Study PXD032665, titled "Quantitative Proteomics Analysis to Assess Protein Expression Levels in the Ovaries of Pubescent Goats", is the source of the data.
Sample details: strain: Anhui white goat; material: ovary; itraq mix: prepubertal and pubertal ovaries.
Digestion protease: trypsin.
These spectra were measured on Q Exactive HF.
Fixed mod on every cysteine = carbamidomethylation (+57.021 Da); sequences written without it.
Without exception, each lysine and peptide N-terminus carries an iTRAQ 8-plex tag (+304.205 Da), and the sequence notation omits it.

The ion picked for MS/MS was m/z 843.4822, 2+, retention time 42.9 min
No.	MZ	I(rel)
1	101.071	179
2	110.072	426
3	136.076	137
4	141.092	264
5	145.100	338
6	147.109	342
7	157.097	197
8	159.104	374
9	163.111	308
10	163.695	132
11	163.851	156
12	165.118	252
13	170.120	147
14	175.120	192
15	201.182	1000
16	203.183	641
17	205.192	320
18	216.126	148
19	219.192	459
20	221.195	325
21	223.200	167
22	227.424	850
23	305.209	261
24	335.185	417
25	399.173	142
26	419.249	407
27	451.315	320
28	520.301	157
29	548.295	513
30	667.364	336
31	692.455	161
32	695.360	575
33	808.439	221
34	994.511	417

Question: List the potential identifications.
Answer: NEFLGELQK (confidence 98%)

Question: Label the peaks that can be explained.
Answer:
101.071  Q immonium
305.209  tag ion
419.249  b1
451.315  y1
520.301  a2
548.295  b2
667.364  a3
692.455  y3
695.360  b3
808.439  b4
994.511  b6

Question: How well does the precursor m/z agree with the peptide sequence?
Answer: Referenced to the computed m/z of 843.4877, the error is -6.6 ppm.

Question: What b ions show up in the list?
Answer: b1, b2, b3, b4 and b6.

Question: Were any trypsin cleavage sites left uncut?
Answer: Count: 0.